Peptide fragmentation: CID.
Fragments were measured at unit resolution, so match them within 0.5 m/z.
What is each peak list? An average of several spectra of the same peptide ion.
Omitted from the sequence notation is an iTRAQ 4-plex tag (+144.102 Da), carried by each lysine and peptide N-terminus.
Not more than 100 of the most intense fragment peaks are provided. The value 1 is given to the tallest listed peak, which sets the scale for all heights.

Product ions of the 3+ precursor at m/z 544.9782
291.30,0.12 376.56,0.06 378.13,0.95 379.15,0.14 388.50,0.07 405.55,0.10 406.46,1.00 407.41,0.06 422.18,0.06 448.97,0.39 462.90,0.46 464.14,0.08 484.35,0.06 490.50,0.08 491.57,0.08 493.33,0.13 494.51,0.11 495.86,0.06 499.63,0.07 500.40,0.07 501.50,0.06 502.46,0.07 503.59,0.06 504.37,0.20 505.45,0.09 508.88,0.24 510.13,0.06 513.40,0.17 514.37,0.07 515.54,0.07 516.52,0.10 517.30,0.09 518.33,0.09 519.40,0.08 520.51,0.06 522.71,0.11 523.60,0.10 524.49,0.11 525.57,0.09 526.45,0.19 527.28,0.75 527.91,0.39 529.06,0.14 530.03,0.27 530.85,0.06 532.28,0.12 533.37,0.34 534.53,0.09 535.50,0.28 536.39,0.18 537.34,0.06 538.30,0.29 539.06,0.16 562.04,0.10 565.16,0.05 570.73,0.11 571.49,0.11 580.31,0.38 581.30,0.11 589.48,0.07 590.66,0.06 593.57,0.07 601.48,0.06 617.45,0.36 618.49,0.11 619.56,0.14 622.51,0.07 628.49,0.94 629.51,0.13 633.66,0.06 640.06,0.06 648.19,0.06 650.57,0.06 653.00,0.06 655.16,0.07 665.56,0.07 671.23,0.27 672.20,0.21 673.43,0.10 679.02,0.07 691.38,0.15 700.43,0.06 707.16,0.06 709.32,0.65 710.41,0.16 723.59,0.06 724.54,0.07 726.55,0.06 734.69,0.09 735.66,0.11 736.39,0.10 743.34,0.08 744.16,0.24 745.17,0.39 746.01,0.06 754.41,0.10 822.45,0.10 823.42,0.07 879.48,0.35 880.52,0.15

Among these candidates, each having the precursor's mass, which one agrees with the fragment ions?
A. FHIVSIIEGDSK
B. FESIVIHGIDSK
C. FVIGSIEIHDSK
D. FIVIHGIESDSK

Choice D (FIVIHGIESDSK). How many b and y ions does each candidate match? 8 for A, 8 for B, 12 for C and 20 for D.

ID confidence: almost certain
Peak identities:
* 291.30 = y1
* 378.13 = y2
* 379.15 = y2 isotope
* 406.46 = b6²⁺
* 462.90 = b7²⁺
* 493.33 = y3
* 504.37 = b3
* 505.45 = b3 isotope
* 508.88 = y8²⁺
* 527.28 = b8²⁺
* 580.31 = y4
* 581.30 = y4 isotope
* 617.45 = b4
* 618.49 = b4 isotope
* 628.49 = b10²⁺
* 691.38 = y5-H2O
* 709.32 = y5
* 710.41 = y5 isotope
* 754.41 = b5
* 822.45 = y6
* 879.48 = y7
* 880.52 = y7 isotope